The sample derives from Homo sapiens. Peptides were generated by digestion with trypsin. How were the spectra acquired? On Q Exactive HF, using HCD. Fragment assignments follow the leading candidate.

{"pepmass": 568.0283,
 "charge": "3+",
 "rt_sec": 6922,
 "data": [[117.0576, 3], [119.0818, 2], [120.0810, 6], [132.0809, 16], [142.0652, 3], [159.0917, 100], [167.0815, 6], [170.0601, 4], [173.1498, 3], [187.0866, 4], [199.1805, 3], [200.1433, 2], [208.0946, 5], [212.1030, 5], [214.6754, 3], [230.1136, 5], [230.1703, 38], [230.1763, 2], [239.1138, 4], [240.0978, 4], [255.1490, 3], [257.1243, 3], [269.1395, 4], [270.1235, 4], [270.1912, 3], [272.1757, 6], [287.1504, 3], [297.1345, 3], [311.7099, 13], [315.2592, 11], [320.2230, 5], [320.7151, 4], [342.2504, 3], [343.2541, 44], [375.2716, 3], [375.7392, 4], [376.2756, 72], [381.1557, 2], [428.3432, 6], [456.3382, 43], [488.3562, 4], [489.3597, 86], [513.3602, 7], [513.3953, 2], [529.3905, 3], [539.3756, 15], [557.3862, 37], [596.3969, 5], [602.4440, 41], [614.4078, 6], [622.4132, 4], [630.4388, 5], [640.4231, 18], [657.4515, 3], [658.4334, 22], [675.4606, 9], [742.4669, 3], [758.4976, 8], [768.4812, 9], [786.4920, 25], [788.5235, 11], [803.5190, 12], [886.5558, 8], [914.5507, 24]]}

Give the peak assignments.
159.0917 = W immonium, 212.1030 = TQ-H2O internal, 230.1136 = TQ internal, 230.1703 = cleaved tag, 257.1243 = QQ internal, 315.2592 = a1, 343.2541 = b1, 376.2756 = y1, 428.3432 = a2, 456.3382 = b2, 489.3597 = y2, 529.3905 = a3, 539.3756 = b3-H2O, 557.3862 = b3, 602.4440 = y3, 630.4388 = a4, 640.4231 = b4-H2O, 658.4334 = b4, 758.4976 = a5, 768.4812 = b5-H2O, 786.4920 = b5, 788.5235 = y4, 886.5558 = a6, 914.5507 = b6

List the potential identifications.
#1 (tmt)-LITTQQWLIK(tmt) (0.99)

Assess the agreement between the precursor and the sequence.
Using the theoretical m/z of 568.0271, one obtains an error of +2.1 ppm.

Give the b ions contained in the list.
b1, b2, b3, b4, b5 and b6.